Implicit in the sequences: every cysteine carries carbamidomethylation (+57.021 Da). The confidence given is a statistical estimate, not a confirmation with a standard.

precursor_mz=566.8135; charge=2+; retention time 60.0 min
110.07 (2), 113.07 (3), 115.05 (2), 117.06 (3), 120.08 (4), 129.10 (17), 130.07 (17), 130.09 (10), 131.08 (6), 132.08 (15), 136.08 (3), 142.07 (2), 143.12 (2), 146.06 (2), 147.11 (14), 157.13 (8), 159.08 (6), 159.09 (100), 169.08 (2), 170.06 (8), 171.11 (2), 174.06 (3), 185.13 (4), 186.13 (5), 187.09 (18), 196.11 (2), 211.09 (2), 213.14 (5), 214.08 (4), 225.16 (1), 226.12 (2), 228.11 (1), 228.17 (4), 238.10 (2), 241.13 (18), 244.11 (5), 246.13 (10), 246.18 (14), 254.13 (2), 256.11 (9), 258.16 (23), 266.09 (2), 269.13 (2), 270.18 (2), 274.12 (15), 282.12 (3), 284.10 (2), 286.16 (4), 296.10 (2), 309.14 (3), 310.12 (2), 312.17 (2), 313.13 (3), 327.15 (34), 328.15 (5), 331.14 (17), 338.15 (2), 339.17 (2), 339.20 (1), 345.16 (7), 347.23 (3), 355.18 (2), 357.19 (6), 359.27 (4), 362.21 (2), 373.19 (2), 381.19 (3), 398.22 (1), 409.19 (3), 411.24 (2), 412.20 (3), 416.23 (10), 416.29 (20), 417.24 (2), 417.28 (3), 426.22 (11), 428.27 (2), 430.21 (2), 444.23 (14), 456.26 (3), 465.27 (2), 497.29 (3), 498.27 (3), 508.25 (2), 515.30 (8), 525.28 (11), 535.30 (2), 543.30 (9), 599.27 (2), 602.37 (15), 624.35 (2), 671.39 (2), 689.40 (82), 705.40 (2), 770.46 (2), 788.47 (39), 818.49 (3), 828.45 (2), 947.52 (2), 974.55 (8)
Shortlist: {"ASWVSWGLVK": "99%"}
Mods: none | Molecular formula: C55H81N13O13 | Calculated monoisotopic mass: 1131.6077 Da | Share of listed intensity explained: 68% | Backbone bonds with an ion: 8 of 9 | Species: Homo sapiens | Neutral mass: 1131.612 Da | Order not shown by the fragments: A1-S2
Annotation:
* 129.10 = y1-H2O+
* 130.09 = y1-NH3+
* 131.08 = a2+
* 143.12 = int GL-CO
* 147.11 = y1+
* 159.08 = b2+
* 159.09 = Imm-W
* 171.11 = int GL
* 228.17 = y2-H2O+
* 244.11 = int WG
* 246.13 = int SW-CO
* 246.18 = y2+
* 256.11 = int SW-H2O
* 258.16 = int WV-CO
* 270.18 = int GLV
* 274.12 = int SW
* 286.16 = int WV
* 313.13 = int SWG-H2O
* 327.15 = b3-H2O+
* 331.14 = int SWG
* 345.16 = b3+
* 355.18 = int SWV-H2O
* 357.19 = int WGL
* 359.27 = y3+
* 373.19 = int SWV
* 416.23 = a4+
* 416.29 = y4+
* 426.22 = b4-H2O+
* 430.21 = int VSWG
* 444.23 = b4+
* 456.26 = int WGLV
* 602.37 = y5+
* 671.39 = y6-H2O+
* 689.40 = y6+
* 770.46 = y7-H2O+
* 788.47 = y7+
* 974.55 = y8+

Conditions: The sample material stems from Homo sapiens. The fragments were produced by HCD.